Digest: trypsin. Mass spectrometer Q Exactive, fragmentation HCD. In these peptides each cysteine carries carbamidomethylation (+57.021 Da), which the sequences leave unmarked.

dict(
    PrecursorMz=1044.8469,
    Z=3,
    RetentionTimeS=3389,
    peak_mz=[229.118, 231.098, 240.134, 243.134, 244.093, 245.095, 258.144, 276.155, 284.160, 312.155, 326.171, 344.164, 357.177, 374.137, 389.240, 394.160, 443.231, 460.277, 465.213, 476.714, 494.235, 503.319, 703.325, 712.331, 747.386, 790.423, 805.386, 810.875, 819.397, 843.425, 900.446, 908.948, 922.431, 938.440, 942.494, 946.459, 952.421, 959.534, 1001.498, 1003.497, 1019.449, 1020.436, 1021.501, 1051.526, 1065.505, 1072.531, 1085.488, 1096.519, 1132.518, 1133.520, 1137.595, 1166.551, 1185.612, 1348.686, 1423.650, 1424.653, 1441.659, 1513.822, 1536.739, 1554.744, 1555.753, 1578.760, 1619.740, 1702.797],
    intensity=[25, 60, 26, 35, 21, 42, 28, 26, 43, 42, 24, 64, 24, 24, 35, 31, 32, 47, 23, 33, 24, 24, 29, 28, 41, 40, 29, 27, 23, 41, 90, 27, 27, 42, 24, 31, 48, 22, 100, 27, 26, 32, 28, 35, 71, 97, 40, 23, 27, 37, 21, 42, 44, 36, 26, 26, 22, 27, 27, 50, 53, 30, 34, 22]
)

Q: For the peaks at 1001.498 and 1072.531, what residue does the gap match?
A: The spacing comes out at 71.033. That corresponds to alanine (A), residue mass 71.037.

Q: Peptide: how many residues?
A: Residues: 28.

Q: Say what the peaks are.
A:
* 1001.498 = y9
* 1072.531 = y10
* 900.446 = y8
* 1555.753 = b14 isotope
* 1554.744 = b14
* 460.277 = y4
* 1185.612 = y11
* 1166.551 = b10
* 938.440 = b8
* 843.425 = y7
* 1348.686 = y12
* 389.240 = y3
* 1051.526 = b9
* 394.160 = int. TEY
* 1578.760 = y14
* 258.144 = y2-H2O
* 712.331 = b13-H2O 2+
* 1536.739 = b14-H2O
* 1424.653 = b13-H2O isotope
* 1423.650 = b13-H2O
* 276.155 = y2
* 819.397 = b15-H2O 2+
* 1441.659 = b13

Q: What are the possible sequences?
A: LVLEHCGQ[Deamidated]IDSTSITEYLATGGYYALEK
Confidence in the match: high, 90%
Other possibilities: none close